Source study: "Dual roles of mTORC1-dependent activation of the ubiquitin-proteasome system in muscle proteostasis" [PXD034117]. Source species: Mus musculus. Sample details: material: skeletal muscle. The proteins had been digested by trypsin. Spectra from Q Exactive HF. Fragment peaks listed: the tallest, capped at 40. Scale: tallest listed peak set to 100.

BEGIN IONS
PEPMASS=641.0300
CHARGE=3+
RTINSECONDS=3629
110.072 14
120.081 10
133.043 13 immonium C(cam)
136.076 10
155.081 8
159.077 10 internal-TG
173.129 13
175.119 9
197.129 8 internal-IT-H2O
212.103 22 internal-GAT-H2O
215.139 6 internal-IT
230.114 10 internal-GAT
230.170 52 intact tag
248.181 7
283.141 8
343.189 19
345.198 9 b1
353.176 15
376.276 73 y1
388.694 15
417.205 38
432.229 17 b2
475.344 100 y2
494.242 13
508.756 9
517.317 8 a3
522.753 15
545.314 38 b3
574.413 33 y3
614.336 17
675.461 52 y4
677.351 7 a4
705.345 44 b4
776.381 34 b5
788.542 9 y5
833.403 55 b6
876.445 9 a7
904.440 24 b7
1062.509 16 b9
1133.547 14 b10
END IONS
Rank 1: (tmt)-DSIC(cam)AGATGAITVVK(tmt) [high, 90%]
PTMs: a TMT 6/10/11-plex tag on the N-terminus, carbamidomethylation on C4 and a TMT 6/10/11-plex tag on K15
Elemental formula: C77[13C]8H147N19[15N]2O26S
Calculated monoisotopic mass: 1920.0756 Da
Precursor error: -3.9 ppm
Intensity explained: 75%
Protein match: Perilipin-4 (Plin4, O88492)
Location: 990-1004
Precursor neutral mass: 1920.068 Da